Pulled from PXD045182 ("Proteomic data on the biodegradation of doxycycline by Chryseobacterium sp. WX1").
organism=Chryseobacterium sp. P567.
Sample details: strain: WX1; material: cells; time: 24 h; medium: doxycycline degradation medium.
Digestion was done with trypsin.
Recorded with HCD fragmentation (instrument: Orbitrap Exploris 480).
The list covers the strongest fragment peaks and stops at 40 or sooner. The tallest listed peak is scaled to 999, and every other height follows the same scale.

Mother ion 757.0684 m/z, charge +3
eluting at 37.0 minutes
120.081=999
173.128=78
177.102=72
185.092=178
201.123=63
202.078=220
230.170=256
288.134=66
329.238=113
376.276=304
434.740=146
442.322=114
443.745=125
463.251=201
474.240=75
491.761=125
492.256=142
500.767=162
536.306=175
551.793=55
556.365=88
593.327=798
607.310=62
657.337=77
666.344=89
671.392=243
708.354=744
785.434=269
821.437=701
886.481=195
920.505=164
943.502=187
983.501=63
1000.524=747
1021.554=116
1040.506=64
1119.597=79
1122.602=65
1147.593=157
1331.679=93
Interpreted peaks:
  376.276 y1
  536.306 y2
  593.327 y3
  708.354 y4
  821.437 y5
  920.505 y6
  1021.554 y7
  1122.602 y8
  329.238 b1
  442.322 b2
  556.365 b3
  671.392 b4
  785.434 b5
  886.481 b6
  943.502 b7
  1000.524 b8
  1147.593 b9
  983.501 b8-NH3
  1331.679 b11-H2O
  1119.597 a9
  173.128 int. TV-CO
  201.123 int. TV
  120.081 imm(F)
  230.170 tag ion
Plausible peptides:
- [+229.1629]-VINDNTGGFTTVLDGC[+57.0215]K[+229.1629] (secure)
Modified residues: a TMT 6/10/11-plex tag on the N-terminus, carbamidomethylation on C16 and a TMT 6/10/11-plex tag on K17
Calculated mass: 2268.1826 Da
Mass error: +0.3 ppm
Share of listed intensity explained: 79%
Cleavages seen: 16 of 16
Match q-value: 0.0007
Source protein: Polyketide cyclase (EU348_11415, A0A411DN15)
Location: 113-129
Measured neutral mass: 2268.183 Da
Order taken from the database: none